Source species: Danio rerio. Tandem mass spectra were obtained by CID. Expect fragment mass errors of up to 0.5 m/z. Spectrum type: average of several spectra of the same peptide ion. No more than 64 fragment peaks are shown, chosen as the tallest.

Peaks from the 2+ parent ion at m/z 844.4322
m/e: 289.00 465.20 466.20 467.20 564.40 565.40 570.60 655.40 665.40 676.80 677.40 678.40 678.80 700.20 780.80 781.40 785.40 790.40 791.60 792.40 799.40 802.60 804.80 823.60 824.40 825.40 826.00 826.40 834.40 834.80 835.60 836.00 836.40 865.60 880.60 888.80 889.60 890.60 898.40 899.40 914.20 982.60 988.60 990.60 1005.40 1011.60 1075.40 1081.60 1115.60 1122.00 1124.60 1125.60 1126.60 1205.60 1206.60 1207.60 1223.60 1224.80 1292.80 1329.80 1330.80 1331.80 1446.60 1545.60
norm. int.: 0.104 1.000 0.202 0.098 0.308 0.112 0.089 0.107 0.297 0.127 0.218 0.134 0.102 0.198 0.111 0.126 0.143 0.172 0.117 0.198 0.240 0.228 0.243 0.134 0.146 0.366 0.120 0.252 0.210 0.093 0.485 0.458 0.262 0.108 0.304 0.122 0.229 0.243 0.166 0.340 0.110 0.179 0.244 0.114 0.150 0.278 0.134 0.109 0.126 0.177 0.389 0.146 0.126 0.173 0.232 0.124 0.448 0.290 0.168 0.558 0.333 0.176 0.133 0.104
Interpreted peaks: 465.20 -> y4 | 1329.80 -> y12 | 835.60 -> precursor-H2O²⁺ | 1223.60 -> b12 | 1124.60 -> b11 | 1330.80 -> y12 isotope | 564.40 -> y5 | 665.40 -> y12²⁺ | 1011.60 -> b10 | 988.60 -> y9 | 799.40 -> b8 | 889.60 -> y8 | 677.40 -> y6 | 466.20 -> y4 isotope | 700.20 -> b7 | 1205.60 -> b12-H2O | 790.40 -> y7 | 1292.80 -> b13-H2O | 898.40 -> b9 | 1125.60 -> b11 isotope | 781.40 -> b8-H2O | 565.40 -> y5 isotope
Best match: AATDPDEVVLLVSAC[Carbamidomethyl]K
Est. probability: 99%
Monoisotopic mass: 1686.8498 Da; Explained intensity: 47%; Order taken from the database: A1-D4, P5-E7, S13-K16